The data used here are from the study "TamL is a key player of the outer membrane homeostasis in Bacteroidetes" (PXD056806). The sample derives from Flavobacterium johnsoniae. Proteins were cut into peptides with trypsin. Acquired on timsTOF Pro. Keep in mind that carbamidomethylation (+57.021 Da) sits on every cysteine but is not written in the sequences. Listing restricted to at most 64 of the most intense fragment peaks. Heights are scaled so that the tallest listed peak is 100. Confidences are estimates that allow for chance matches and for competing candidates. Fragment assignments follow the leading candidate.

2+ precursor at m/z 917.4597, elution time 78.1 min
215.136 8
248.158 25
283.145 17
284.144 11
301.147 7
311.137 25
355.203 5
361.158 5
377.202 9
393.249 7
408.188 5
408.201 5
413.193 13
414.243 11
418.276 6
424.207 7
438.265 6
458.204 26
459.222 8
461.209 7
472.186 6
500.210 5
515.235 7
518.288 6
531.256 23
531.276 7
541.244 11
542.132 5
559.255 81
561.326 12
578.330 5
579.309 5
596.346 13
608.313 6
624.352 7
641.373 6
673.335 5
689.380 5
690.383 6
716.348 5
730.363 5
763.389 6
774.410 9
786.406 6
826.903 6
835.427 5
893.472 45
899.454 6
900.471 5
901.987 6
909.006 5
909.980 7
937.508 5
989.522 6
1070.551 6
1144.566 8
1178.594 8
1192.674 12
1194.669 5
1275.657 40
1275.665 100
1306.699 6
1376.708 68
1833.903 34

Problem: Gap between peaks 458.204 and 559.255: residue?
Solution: Peak-to-peak difference 101.051; matches threonine (T), residue mass 101.048.

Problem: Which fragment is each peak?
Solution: y2 = 248.16, y3 = 377.20, y5 = 561.33, y6 = 689.38, y8 = 893.47, y11 = 1178.59, y12 = 1275.66, y13 = 1376.71, b2 = 311.14, b3 = 458.20, b4 = 559.26, y9-NH3 = 989.52, b4-H2O = 541.24, a2 = 283.15, a4 = 531.26, parent = 1833.90

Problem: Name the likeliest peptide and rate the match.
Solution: FYFTPGDLGFQAIETK (prob. 0.99)